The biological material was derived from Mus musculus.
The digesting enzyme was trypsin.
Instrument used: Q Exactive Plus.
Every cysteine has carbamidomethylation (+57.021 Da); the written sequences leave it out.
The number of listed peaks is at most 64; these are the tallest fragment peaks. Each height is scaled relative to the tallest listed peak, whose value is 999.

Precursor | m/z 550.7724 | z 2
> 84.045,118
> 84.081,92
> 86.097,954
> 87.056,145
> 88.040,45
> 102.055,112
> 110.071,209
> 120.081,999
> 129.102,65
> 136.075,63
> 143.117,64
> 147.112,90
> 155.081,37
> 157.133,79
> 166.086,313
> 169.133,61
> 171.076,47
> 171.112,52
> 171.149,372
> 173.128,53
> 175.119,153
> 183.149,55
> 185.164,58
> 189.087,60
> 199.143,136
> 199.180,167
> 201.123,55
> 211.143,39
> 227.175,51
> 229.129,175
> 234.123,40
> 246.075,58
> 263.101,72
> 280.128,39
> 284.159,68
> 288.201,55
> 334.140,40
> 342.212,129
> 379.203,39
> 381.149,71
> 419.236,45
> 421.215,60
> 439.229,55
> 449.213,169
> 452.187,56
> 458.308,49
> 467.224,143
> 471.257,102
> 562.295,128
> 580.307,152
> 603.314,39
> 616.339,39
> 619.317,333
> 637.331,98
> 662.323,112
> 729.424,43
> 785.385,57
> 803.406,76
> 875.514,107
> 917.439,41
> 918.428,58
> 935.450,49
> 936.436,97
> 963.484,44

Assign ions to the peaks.
- 166.086: y_1 +F
- 280.128: y_2 +N
- 467.224: b_4
- 580.307: b_5 +L
- 637.331: b_6 +G
- 935.450: b_9 +PSN
- 263.101: y_2-NH3
- 449.213: b_4-H2O
- 562.295: b_5-H2O
- 619.317: b_6-H2O
- 803.406: b_8-H2O
- 917.439: b_9-H2O
- 918.428: b_9-NH3
- 102.055: a_1
- 189.087: a_2
- 439.229: a_4
- 143.117: int(LG-CO)
- 155.081: int(GP)
- 171.112: int(LG)
- 173.128: int(SL-CO)
- 201.123: int(SL)
- 84.045: E-H2O immonium
- 86.097: L/I immonium
- 87.056: N immonium
- 110.071: H immonium
- 120.081: F immonium

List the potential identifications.
ESLHLGPSNF, 99%

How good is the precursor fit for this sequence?
With a calculated m/z of 550.7722, the error comes to +0.4 ppm.

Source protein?
Protein Shroom4 (Shroom4, Q1W617), residues 1466 to 1475.